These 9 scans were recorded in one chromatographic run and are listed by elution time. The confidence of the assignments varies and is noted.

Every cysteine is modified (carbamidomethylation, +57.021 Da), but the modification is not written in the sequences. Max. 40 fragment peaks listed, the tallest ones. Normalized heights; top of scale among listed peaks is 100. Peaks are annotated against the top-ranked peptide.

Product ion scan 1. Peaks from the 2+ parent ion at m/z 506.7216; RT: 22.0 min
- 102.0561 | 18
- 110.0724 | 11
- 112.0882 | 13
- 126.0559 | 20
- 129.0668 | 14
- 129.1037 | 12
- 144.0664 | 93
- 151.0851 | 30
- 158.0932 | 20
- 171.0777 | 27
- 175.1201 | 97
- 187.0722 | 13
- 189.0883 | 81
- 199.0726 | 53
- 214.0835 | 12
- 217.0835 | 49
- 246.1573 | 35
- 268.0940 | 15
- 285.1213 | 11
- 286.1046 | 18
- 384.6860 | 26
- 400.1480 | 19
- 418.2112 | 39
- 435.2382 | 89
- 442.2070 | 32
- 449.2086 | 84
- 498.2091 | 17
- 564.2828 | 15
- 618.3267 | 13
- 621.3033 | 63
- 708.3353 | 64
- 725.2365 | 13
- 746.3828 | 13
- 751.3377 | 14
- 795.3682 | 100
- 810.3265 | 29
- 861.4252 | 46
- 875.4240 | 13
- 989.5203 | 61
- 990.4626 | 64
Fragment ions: imm. E 102.0561, imm. R-17 112.0882, y1-17 158.0932, y1 175.1201, precursor-17^2 498.2091, b7 725.2365, y7 746.3828, y8 875.4240
Candidate sequences:
  DEENTGGIR, carrying a sodium ion in place of a proton (+21.982 Da) at an undetermined site: 40%
Measured neutral mass: 1011.429 Da

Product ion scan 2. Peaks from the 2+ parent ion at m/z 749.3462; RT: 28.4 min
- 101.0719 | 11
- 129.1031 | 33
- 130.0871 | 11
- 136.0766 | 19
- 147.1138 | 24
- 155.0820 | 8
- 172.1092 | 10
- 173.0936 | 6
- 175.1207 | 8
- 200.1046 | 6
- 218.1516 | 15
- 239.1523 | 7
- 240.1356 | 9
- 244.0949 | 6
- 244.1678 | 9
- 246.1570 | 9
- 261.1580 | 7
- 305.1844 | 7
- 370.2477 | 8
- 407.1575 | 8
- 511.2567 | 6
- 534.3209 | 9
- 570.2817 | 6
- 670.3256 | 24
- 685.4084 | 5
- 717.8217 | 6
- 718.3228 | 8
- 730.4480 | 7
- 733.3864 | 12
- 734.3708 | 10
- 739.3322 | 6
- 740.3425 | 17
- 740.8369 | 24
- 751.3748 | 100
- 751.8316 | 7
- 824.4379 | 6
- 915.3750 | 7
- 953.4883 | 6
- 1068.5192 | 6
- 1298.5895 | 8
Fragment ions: a1 101.0719, y1-18 129.1031, y1-17 130.0871, y1 147.1138, a2 172.1092, b2 200.1046, y2 218.1516, precursor-18^2 740.3425, precursor-17^2 740.8369, y12 1298.5895
Candidate sequences:
  QATEDESAGQQLAK with a sodium ion in place of a proton (+21.982 Da); the site is not settled: 40%
Measured neutral mass: 1496.678 Da

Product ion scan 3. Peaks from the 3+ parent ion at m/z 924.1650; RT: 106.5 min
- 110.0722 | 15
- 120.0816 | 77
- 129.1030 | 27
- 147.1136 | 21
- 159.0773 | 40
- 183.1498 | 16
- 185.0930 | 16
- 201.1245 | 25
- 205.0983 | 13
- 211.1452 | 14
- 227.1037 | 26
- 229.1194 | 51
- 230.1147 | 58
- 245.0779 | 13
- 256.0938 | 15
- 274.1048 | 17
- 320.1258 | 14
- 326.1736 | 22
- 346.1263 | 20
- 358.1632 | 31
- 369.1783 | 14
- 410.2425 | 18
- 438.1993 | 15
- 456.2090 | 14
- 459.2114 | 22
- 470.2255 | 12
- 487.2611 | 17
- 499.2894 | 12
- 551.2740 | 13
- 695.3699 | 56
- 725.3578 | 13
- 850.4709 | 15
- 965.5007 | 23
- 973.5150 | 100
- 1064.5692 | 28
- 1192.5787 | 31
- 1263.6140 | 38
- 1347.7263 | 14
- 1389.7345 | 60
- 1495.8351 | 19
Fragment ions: imm. H 110.0722, y1-18 129.1030, y1 147.1136, b2 159.0773, b3 230.1147, internal PLAQ 410.2425, y9^2 487.2611, y9 973.5150, y14 1495.8351
Candidate sequences:
  SAAIGTSTLPSTSTPLAQIPGATSHLYK: 60%
Measured neutral mass: 2769.473 Da

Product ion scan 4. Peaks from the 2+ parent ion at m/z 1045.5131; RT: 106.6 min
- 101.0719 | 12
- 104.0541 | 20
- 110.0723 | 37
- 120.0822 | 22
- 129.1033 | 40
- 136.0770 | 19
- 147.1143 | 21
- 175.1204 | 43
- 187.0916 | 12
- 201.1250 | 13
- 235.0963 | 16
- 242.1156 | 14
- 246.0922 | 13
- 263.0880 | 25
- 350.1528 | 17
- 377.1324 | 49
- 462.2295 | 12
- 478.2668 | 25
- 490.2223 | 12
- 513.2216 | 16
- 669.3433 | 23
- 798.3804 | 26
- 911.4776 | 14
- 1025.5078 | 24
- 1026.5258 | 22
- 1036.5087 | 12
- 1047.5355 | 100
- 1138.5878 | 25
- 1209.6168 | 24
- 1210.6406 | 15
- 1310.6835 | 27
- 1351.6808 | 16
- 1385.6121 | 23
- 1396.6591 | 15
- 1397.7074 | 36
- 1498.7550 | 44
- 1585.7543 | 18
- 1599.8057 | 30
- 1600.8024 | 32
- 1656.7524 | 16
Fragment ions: imm. M 104.0541, imm. H 110.0723, y1 175.1204, a2 235.0963, internal MN 246.0922, b2 263.0880, b3 377.1324, b4 490.2223, y5 669.3433, y6 798.3804, y7 911.4776, y8 1025.5078, precursor-17^2 1036.5087, y9 1138.5878, y10 1209.6168, y11 1310.6835, y12 1397.7074, y13 1498.7550, y14 1599.8057, y14 13C 1600.8024
Candidate sequences:
  MMNLTTSTALNIEHEVER with an M+1 precursor: 99%
Calculated monoisotopic mass: 2087.9980 Da; Matched intensity: 54%; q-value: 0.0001; Measured neutral mass: 2089.012 Da (M+1 peak); Order not shown by the fragments: H14-E17

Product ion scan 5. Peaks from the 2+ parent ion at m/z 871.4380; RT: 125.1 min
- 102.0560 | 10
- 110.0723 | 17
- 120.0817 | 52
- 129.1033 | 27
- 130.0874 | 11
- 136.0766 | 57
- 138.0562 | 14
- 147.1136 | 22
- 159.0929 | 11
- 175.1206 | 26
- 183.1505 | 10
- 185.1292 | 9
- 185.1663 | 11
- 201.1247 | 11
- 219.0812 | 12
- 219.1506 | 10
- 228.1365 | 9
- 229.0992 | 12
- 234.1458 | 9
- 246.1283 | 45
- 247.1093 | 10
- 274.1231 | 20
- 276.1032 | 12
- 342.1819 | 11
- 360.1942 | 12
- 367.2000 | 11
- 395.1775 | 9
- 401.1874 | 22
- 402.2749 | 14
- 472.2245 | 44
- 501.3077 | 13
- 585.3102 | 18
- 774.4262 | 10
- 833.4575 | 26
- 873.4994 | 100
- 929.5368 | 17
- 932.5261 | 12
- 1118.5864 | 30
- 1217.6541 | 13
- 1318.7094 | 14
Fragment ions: imm. E 102.0560, imm. F 120.0817, y1 175.1206, b2 219.0812, b3 276.1032, y7 833.4575, y8 932.5261, y10 1118.5864, y11 1217.6541, y12 1318.7094
Candidate sequences:
  AM(ox)GFTVGEVPISFVDR with an M+1 precursor: 99%
Calculated monoisotopic mass: 1739.8553 Da; Matched intensity: 26%; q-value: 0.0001; Measured neutral mass: 1740.861 Da (M+1 peak); Order not shown by the fragments: A1-M2, G7-E8, P10-D15

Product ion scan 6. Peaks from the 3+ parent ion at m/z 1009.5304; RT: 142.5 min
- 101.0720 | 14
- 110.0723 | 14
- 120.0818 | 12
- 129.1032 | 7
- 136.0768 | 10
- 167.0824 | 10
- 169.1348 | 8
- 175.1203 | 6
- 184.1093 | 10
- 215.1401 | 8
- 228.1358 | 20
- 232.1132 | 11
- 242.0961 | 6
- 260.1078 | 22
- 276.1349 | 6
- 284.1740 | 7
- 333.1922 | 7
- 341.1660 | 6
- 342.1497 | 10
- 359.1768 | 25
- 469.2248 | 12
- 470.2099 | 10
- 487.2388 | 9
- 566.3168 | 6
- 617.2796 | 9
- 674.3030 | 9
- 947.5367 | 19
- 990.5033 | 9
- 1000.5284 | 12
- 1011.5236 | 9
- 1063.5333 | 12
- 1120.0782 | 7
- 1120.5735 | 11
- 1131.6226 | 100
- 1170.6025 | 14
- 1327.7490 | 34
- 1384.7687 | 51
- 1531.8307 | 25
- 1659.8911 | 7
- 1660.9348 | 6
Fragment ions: imm. Q 101.0720, imm. H 110.0723, imm. F 120.0818, y1-18 129.1032, imm. Y 136.0768, y3-18^2 184.1093, b2 215.1401, y2 284.1740, y18^2 1063.5333, y19^2 1120.0782, y19^2 13C 1120.5735, y20^2 1170.6025
Candidate sequences:
  ITNDQLTLFINATMYRPFGTNVETHK with an M+2 precursor: 55%
Measured neutral mass: 3025.569 Da (M+2 peak)

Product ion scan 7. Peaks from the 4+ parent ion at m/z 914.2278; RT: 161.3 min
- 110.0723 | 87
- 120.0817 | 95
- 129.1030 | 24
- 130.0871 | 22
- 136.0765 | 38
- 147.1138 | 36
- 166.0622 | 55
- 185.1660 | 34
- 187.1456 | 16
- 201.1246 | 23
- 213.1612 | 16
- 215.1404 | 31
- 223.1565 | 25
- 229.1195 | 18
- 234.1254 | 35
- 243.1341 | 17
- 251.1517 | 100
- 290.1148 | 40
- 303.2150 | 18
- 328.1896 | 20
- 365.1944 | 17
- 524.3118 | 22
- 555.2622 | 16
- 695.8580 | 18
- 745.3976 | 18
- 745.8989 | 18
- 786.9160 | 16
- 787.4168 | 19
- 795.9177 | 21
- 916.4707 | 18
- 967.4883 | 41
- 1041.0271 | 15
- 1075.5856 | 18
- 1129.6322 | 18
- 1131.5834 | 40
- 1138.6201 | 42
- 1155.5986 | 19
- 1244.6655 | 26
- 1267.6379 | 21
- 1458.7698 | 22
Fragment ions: imm. H 110.0723, imm. F 120.0817, y1-18 129.1030, y1-17 130.0871, imm. Y 136.0765, y1 147.1138, internal VL-28 185.1660, internal TI-28 187.1456, internal VT 201.1246, internal VL 213.1612, internal TI 215.1404, a2 223.1565, internal ID 229.1195, b2 251.1517, internal DVL 328.1896, b3 365.1944, y4 524.3118, b12^2 695.8580, b13^2 745.3976, b13^2 13C 745.8989, b14-18^2 786.9160, b14-17^2 787.4168, b14^2 795.9177, b17^2 967.4883, b18^2 1041.0271, b10-18 1129.6322, y9 1131.5834, y10 1244.6655, y12 1458.7698
Candidate sequences:
  IHNADVLIRDENVTIDDFIDVINDQHITYIK with an M+2 precursor: 90%
Calculated monoisotopic mass: 3650.8580 Da; Matched intensity: 75%; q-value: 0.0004; Measured neutral mass: 3652.882 Da (M+2 peak); Order not shown by the fragments: I1-H2, A4-N12, I15-D17, D20-V21, N23-I27, T28-I30

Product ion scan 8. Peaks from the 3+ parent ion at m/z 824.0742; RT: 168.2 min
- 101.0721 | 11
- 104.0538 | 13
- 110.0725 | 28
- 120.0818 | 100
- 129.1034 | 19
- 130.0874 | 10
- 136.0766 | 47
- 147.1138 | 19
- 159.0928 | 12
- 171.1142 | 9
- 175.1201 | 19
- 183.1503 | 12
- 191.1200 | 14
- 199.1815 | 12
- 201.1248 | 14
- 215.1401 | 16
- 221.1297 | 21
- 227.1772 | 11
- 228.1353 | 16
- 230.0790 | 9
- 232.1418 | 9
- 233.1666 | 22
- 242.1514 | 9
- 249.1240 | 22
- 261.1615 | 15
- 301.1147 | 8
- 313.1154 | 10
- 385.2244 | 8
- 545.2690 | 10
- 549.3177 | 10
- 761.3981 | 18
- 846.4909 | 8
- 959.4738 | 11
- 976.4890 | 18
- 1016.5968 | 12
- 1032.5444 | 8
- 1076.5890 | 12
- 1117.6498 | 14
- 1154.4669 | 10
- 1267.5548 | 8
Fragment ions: imm. Q 101.0721, imm. M 104.0538, imm. F 120.0818, y1 175.1201, a2 191.1200, internal NDA 301.1147, y4 549.3177, y6 761.3981, y8-17 959.4738, y8 976.4890
Candidate sequences:
  AFNDADFLLNMQLNTPDNFLR with an M+1 precursor: 60%
Measured neutral mass: 2469.201 Da (M+1 peak)

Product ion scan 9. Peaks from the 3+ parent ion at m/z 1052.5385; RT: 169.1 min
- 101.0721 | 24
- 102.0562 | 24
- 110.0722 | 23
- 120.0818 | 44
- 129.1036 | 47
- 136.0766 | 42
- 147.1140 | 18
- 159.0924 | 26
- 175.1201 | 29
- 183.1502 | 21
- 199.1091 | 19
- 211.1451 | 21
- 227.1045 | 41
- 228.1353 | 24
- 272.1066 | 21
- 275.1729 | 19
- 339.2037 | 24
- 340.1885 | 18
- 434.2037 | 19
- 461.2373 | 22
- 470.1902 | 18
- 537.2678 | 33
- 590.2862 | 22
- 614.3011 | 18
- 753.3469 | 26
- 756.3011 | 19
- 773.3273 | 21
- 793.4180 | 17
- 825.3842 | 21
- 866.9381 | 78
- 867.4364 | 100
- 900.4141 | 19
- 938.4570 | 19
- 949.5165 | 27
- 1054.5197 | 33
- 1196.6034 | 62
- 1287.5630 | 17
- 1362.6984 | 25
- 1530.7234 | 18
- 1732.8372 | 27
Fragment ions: imm. E 102.0562, imm. F 120.0818, imm. Y 136.0766, y1 175.1201, internal AAPV 339.2037, internal IPE 340.1885, internal PPNLD 537.2678, y10-17^2 590.2862, y4 614.3011, b7-17 756.3011, b7 773.3273, y15^2 866.9381, y15^2 13C 867.4364, y10 1196.6034
Candidate sequences:
  CENNLAAPVIPELPPNLDPSVIADFEYR with an M+2 precursor: 60%
Measured neutral mass: 3154.594 Da (M+2 peak)

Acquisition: This one is from Candida albicans. Experimental condition: material: isolated mitochondria; extract: FASP trypsin digest. Cleaved with trypsin. Fragmentation: HCD; instrument: LTQ Orbitrap Elite.